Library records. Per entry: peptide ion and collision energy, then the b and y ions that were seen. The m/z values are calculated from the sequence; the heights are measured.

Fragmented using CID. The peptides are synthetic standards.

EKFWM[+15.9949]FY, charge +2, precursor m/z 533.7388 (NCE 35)
* 182.081	8594 <y1>
* 258.145	563 <b2>
* 296.150	282 <b4(2+)>
* 329.150	10000 <y2>
* 369.668	1127 <b5(2+)>
* 405.213	986 <b3>
* 443.202	4084 <b6(2+)>
* 469.217	423 <y6(2+)>
* 476.185	6621 <y3>
* 591.293	1409 <b4>
* 662.264	2394 <y4>
* 738.328	2394 <b5>
* 809.333	8872 <y5>
* 885.396	4507 <b6>

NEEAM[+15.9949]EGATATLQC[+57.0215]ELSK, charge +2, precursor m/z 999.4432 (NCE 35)
* 347.229	1000 <y3>
* 373.135	900 <b3>
* 444.173	1000 <b4>
* 476.271	1000 <y4>
* 525.268	200 <y9(2+)>
* 575.792	200 <y10(2+)>
* 591.208	900 <b5>
* 636.302	5098 <y5>
* 639.822	200 <y12(2+)>
* 704.343	400 <y13(2+)>
* 720.250	2000 <b6>
* 764.361	6099 <y6>
* 777.272	1000 <b7>
* 777.861	1100 <y14(2+)>
* 813.379	2600 <y15(2+)>
* 848.309	3000 <b8>
* 877.445	5498 <y7>
* 942.422	700 <y17(2+)>
* 949.357	2900 <b9>
* 978.492	10000 <y8>
* 1020.394	1400 <b10>
* 1049.530	7700 <y9>
* 1121.442	1600 <b11>
* 1150.577	9102 <y10>
* 1221.614	1899 <y11>
* 1234.526	1200 <b12>
* 1278.636	5698 <y12>
* 1362.584	1500 <b13>
* 1407.678	3000 <y13>
* 1522.615	300 <b14>
* 1554.714	1899 <y14>
* 1625.751	1200 <y15>
* 1651.657	300 <b15>
* 1754.794	200 <y16>
* 1764.741	1000 <b16>
* 1851.774	300 <b17>

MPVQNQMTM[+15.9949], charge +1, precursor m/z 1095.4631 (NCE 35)
* 328.169	300 <b3>
* 398.141	500 <y3>
* 456.228	2600 <b4>
* 526.200	1100 <y4>
* 570.270	5400 <b5>
* 640.243	2400 <y5>
* 698.329	10000 <b6>
* 768.302	4199 <y6>
* 829.370	4500 <b7>
* 867.370	2200 <y7>
* 930.417	4500 <b8>
* 964.423	3899 <y8>